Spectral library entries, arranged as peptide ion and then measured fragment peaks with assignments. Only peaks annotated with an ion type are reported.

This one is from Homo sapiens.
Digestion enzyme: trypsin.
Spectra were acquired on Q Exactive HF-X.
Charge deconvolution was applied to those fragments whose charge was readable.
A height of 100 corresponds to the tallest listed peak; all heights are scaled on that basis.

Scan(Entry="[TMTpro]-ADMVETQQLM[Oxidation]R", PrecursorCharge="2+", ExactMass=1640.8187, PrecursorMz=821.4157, peakList={112.087: (7, "immonium R-NH3"), 157.109: (4, "y1-H2O"), 158.092: (12, "y1-NH3"), 175.119: (48, "y1"), 258.156: (7, "y2-CH4SO"), 305.128: (4, "y2-NH3"), 305.214: (45, "tag ion"), 348.257: (11, "a1"), 371.241: (7, "y3-CH4SO"), 376.252: (22, "b1"), 491.279: (44, "b2"), 499.298: (7, "y4-CH4SO"), 622.320: (34, "b3"), 627.359: (9, "y5-CH4SO"), 693.395: (8, "a4"), 721.389: (36, "b4"), 728.406: (40, "y6-CH4SO"), 850.431: (37, "b5"), 857.449: (13, "y7-CH4SO"), 923.484: (3, "a6"), 933.470: (5, "b6-H2O"), 951.480: (21, "b6"), 956.518: (13, "y8-CH4SO"), 1061.529: (4, "b7-H2O"), 1079.536: (18, "b7"), 1087.557: (100, "y9-CH4SO"), 1179.602: (3, "a8"), 1202.585: (26, "y10-CH4SO"), 1207.598: (17, "b8"), 1320.676: (4, "b9")})
Probability: 0.99

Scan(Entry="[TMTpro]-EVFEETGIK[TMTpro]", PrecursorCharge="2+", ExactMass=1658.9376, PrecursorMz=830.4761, peakList={120.081: (10, "immonium F"), 305.214: (55, "tag ion"), 406.263: (9, "a1"), 434.258: (45, "b1"), 451.321: (100, "y1"), 505.331: (9, "a2"), 533.326: (27, "b2"), 564.405: (8, "y2"), 621.426: (11, "y3"), 652.397: (4, "a3"), 680.394: (14, "b3"), 705.446: (4, "y4-NH3"), 722.474: (13, "y4"), 809.438: (19, "b4"), 821.474: (6, "prec-H2O^2"), 851.514: (10, "y5"), 938.478: (15, "b5"), 980.563: (5, "y6"), 1039.524: (6, "b6"), 1096.559: (13, "b7"), 1109.616: (4, "y7-H2O"), 1127.627: (6, "y7"), 1209.633: (16, "b8"), 1659.941: (64, "prec")})
Probability: 0.99

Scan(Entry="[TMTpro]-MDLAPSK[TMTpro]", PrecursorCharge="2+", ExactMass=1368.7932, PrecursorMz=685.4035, peakList={305.214: (27, "tag ion"), 408.261: (8, "a1"), 436.256: (16, "b1"), 451.321: (23, "y1"), 538.353: (6, "y2"), 551.283: (74, "b2"), 617.396: (4, "y3-H2O"), 635.407: (100, "y3"), 636.372: (9, "a3"), 664.368: (44, "b3"), 706.443: (21, "y4"), 707.410: (8, "a4"), 735.405: (58, "b4"), 819.528: (11, "y5"), 832.458: (2, "b5"), 934.554: (4, "y6"), 1369.808: (28, "prec")})
Probability: 0.99

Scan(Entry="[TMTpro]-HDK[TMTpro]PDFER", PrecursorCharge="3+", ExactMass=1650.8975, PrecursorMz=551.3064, peakList={110.072: (25, "immonium H"), 112.087: (9, "immonium R-NH3"), 120.081: (19, "immonium F"), 157.109: (4, "y1-H2O"), 158.093: (21, "y1-NH3"), 175.119: (100, "y1"), 287.135: (3, "y2-NH3"), 304.162: (3, "y2"), 305.214: (32, "tag ion"), 360.156: (5, "internal PDF"), 414.279: (7, "a1"), 442.274: (9, "b1"), 451.230: (97, "y3"), 549.232: (6, "y4-NH3"), 557.301: (30, "b2"), 566.259: (4, "y4"), 645.390: (3, "internal DK[TMTpro]P"), 646.285: (3, "y5-NH3"), 663.310: (26, "y5"), 989.605: (10, "b3"), 1095.614: (26, "y6"), 1201.684: (23, "b5")})
Probability: 0.99